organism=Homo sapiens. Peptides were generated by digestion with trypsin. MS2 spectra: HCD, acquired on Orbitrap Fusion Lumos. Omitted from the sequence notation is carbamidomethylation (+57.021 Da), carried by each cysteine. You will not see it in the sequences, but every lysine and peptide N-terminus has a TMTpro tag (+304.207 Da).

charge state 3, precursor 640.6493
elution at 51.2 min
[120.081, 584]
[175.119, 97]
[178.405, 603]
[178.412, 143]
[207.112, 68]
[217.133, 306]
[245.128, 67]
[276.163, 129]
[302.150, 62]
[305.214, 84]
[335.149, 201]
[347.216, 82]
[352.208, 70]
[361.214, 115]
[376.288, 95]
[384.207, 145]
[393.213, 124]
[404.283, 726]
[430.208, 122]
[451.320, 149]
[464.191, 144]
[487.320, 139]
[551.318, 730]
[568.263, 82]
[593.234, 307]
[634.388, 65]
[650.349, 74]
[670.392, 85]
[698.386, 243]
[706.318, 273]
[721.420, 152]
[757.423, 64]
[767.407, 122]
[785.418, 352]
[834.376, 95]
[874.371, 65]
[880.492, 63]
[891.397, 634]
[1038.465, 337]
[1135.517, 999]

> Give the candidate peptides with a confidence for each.
VM[Oxidation]FSPFGQIEECR
P(correct): 0.99

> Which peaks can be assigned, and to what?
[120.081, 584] F immonium
[175.119, 97] y1
[178.405, 603] ?
[178.412, 143] ?
[207.112, 68] ?
[217.133, 306] PF-CO internal
[245.128, 67] PF internal
[276.163, 129] ?
[302.150, 62] PFG internal
[305.214, 84] whole tag
[335.149, 201] y2
[347.216, 82] ?
[352.208, 70] ?
[361.214, 115] ?
[376.288, 95] a1
[384.207, 145] ?
[393.213, 124] ?
[404.283, 726] b1
[430.208, 122] PFGQ internal
[451.320, 149] ?
[464.191, 144] y3
[487.320, 139] b2-CH4SO
[551.318, 730] b2
[568.263, 82] y9 2+
[593.234, 307] y4
[634.388, 65] b3-CH4SO
[650.349, 74] ?
[670.392, 85] a3
[698.386, 243] b3
[706.318, 273] y5
[721.420, 152] b4-CH4SO
[757.423, 64] a4
[767.407, 122] b4-H2O
[785.418, 352] b4
[834.376, 95] y6
[874.371, 65] y7-NH3
[880.492, 63] ?
[891.397, 634] y7
[1038.465, 337] y8
[1135.517, 999] y9

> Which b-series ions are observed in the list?
b1, b2, b3 and b4.